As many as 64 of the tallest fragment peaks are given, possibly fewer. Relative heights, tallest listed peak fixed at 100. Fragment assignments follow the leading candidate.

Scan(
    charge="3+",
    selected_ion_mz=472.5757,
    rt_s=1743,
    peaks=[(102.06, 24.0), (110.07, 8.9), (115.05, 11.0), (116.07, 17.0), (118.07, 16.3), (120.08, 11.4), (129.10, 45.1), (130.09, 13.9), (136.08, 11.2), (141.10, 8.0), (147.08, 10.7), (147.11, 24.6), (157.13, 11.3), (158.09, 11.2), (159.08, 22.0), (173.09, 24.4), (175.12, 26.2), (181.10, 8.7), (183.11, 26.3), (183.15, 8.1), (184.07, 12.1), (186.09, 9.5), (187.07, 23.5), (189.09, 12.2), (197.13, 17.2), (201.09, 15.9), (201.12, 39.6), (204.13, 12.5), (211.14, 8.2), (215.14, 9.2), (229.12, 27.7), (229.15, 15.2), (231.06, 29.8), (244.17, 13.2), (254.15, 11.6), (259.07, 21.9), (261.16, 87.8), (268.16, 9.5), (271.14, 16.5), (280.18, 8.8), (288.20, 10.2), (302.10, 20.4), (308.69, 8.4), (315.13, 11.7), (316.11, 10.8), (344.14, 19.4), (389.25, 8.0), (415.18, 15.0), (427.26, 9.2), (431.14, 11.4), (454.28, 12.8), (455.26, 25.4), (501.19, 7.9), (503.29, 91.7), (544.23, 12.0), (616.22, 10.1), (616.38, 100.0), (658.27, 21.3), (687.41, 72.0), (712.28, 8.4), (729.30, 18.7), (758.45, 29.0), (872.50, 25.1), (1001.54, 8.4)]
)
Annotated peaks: 147.11 y1 +K, 204.13 y2 +G, 261.16 y3 +G, 503.29 y4 +K[GG], 616.38 y5 +L, 308.69 y5++, 687.41 y6 +A, 758.45 y7 +A, 872.50 y8 +N, 1001.54 y9 +E, 229.12 b2 +LD, 344.14 b3 +D, 415.18 b4 +A, 544.23 b5 +E, 658.27 b6 +N, 729.30 b7 +A, 129.10 y1-H2O, 130.09 y1-NH3, 712.28 b7-NH3, 201.12 a2, 115.05 int GG, 158.09 int NA-CO, 159.08 int DA-CO, 173.09 int AE-CO, 186.09 int NA, 187.07 int DA, 201.09 int AE, 231.06 int DD, 302.10 int DDA, 315.13 int AEN, 316.11 int DAE, 427.26 int ALK[GG], 431.14 int DDAE, 102.06 immonium E
Sequence: LDDAENAALK[GG]GGK
Assignment confidence: confident, 99%
Lower-ranked matches: n/a
Calculated mass: 1414.7052 Da
Precursor mass error: +0.0 ppm
Matched intensity: 70%
Bond coverage: 11 of 12
Protein: Myosin-3 (myo-3, P12844)
Organism: Caenorhabditis elegans
Observed mass: 1414.705 Da
Order not fixed by the main ion series: L1-D2

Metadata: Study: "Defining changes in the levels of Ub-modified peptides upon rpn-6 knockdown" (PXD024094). Sample: Caenorhabditis elegans. The digesting enzyme was trypsin. MS instrument: Q Exactive HF | fragmentation: HCD.